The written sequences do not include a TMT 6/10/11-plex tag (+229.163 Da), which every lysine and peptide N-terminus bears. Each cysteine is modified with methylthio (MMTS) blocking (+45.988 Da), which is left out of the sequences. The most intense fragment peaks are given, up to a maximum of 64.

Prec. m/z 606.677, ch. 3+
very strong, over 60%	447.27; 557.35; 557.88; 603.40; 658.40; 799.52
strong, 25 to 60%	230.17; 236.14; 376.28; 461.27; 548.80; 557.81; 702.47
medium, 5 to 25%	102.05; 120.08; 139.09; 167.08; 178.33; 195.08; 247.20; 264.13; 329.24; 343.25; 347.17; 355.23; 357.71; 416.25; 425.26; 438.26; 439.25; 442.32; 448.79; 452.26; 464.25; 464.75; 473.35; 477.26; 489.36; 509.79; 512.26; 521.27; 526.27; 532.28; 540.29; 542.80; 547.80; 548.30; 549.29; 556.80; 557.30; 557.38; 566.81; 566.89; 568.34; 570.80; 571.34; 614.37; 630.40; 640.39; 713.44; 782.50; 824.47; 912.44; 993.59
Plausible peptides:
1. VLDTPS(ph)PPVNLK (prob. 98%)
Modified residues: phosphorylation on S6
Elemental formula: C74[13C]8H139N16[15N]2O25P
Theoretical neutral mass: 1817.0105 Da
Explained intensity: 41%
Bond coverage: 10 of 11
Neutral mass: 1817.009 Da
Peak assignments: y5 = 799.52, b4 = 658.40, b3 = 557.35, y3 = 603.40, y1 = 376.28, cleaved tag = 230.17, y4 = 702.47, y2 = 489.36, y6++ = 448.79, b6-H3PO4 = 824.47, b4-H2O = 640.39, y5-NH3 = 782.50, b1 = 329.24, b2 = 442.32, a4 = 630.40

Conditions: Biological source: Mus musculus. Sample details: strain: C57BL/6J; material: quadriceps muscle; extract: TiO2 phosphopeptide enrichment (acetyl-lysine flow-through); sex: female; mixed groups: young, aged, aged + Corylin, pooled reference. Enzyme: trypsin. Acquisition was done on Orbitrap Fusion Lumos.